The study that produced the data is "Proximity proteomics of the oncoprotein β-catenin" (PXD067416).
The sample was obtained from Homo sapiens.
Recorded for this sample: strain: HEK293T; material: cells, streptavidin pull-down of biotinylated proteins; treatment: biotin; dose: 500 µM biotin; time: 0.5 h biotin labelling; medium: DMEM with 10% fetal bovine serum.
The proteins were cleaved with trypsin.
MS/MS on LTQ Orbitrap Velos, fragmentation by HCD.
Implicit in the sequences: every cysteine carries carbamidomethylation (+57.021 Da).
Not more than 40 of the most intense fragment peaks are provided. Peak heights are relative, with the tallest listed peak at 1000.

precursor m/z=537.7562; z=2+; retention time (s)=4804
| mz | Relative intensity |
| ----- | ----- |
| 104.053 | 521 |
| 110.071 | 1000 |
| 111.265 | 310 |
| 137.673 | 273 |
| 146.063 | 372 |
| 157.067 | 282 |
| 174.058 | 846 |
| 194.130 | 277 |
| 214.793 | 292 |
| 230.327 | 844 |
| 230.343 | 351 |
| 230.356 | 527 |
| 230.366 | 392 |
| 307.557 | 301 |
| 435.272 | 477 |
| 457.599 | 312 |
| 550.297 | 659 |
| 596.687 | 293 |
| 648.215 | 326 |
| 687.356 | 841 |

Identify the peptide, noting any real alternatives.
(+42.01)-MDVHDLFR
Probability correct: 0.99

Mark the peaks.
435.272 = y(3) +LFR | 550.297 = y(4) +D | 687.356 = y(5) +H | 174.058 = b(1) +(+42.01)-M | 146.063 = a(1) | 104.053 = imm(M) | 110.071 = imm(H)

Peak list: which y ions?
y3, y4 and y5.

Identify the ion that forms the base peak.
mz=110.071; ion=imm(H); description=the immonium ion of histidine